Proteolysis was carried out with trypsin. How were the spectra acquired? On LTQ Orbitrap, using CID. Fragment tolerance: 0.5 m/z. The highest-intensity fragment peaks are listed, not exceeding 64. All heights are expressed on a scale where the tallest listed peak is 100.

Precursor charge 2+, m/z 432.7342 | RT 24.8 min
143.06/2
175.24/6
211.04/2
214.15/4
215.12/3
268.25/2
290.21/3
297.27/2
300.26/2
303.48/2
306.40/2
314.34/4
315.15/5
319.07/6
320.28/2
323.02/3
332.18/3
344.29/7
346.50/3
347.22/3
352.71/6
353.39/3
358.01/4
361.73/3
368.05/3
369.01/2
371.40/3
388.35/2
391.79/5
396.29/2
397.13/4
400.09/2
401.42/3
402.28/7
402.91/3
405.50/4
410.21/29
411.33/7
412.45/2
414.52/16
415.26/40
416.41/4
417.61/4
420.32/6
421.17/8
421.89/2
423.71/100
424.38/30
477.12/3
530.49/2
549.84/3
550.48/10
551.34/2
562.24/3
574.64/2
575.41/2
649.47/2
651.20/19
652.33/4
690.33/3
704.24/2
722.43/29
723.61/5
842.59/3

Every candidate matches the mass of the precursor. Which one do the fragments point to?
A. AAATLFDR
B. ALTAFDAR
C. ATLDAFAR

A fits best. Ion types: b and y; matched: 12 for A, 4 for B and 6 for C.

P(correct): 0.99
Labelled peaks: b2+ (143.06), y1+ (175.24), b3+ (214.15), y2+ (290.21), b4-H2O+ (297.27), b4+ (315.15), b5-H2O+ (410.21), b5-H2O+ isotope (411.33), prec-H2O++ (423.71), y4+ (550.48), y4+ isotope (551.34), b6+ (575.41), y5+ (651.20), y5+ isotope (652.33), b7+ (690.33), y6+ (722.43), y6+ isotope (723.61)